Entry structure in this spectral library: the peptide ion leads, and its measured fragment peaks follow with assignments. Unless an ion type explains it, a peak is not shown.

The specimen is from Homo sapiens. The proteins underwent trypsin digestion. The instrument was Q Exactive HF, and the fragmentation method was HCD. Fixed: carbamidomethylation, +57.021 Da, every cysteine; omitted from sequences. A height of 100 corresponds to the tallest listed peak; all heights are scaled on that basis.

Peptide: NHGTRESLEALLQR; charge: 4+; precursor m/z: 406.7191
175.120 48 y1
252.111 28 b2
303.178 80 y2
391.681 21 b7^2
416.263 100 y3
448.224 32 b8^2
512.744 76 b9^2
548.265 43 b10^2
Probability: 99%

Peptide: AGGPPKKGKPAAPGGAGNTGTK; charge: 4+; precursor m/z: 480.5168
141.103 9 internal-PA-28
147.113 12 y1
155.081 9 internal-GP
169.098 10 internal-PA
172.072 10 internal-GN
186.086 10 b3
240.136 9 internal-PAA
248.161 14 y2
283.140 14 b4
305.180 21 y3
406.232 24 y4
424.581 17 b15^3
430.216 46 y10^2
471.257 14 y16^3
495.301 40 b11^2
520.273 23 y5
530.817 76 b12^2
560.271 14 y6-17
577.295 100 y6
607.847 13 b14^2
616.675 17 y21^3
617.009 21 y21^3 M+1
636.365 89 b15^2
648.340 20 y7
671.886 17 b16^2
700.398 13 b17^2
705.354 30 y8
762.374 55 y9
859.425 19 y10
Probability: 99%